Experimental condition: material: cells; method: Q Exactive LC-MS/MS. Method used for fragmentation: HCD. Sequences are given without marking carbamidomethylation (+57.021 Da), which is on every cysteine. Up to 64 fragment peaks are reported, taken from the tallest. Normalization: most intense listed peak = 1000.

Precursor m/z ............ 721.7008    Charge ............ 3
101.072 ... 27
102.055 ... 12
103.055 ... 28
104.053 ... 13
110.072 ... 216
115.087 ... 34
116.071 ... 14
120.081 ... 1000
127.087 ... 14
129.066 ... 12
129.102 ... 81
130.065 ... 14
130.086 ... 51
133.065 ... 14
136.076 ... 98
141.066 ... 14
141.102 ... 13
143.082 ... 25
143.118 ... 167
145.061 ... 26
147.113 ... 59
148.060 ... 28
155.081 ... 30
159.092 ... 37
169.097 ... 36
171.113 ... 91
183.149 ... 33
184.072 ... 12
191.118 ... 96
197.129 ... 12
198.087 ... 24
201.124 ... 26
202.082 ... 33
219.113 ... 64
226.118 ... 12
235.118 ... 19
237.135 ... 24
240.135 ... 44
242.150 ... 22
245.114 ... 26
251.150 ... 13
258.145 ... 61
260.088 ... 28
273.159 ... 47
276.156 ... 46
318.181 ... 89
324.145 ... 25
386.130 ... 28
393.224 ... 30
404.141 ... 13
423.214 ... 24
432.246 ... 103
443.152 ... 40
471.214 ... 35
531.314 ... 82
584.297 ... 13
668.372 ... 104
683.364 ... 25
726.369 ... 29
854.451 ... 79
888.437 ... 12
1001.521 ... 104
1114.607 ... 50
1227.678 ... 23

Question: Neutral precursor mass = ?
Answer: Multiplying (m/z − 1.00728) by 3 gives a neutral mass of 2162.081 Da.

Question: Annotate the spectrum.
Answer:
102.055,Imm-E
110.072,Imm-H
120.081,Imm-F
129.102,y1-H2O
130.086,y1-NH3
143.118,a2
145.061,int. SG
147.113,y1
159.092,Imm-W
171.113,b2
184.072,int. SGG-H2O
191.118,int. FA-CO
201.124,int. SL
202.082,int. SGG
219.113,int. FA
237.135,int. HV
258.145,y2-H2O
260.088,int. GSD
276.156,y2
318.181,b3
324.145,int. WH
393.224,int. HVGV
423.214,int. WHV
432.246,y4
471.214,int. FWH
531.314,y5
584.297,int. LFWH
668.372,y6
854.451,y7
1001.521,y8
1114.607,y9
1227.678,y10

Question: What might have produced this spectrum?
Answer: GLFASGGSDGSLLFWHVGVEK
Match confidence: firm, 99%
Other possibilities: none in contention

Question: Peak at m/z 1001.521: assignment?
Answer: The peak at m/z 1001.521 is y8: the last 8 residues (FWHVGVEK), charge 1+.

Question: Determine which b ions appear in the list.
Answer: b2 and b3.

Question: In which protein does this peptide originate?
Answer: pre-mRNA 3' end processing protein WDR33 (WDR33, Q9C0J8), residues 345 to 365.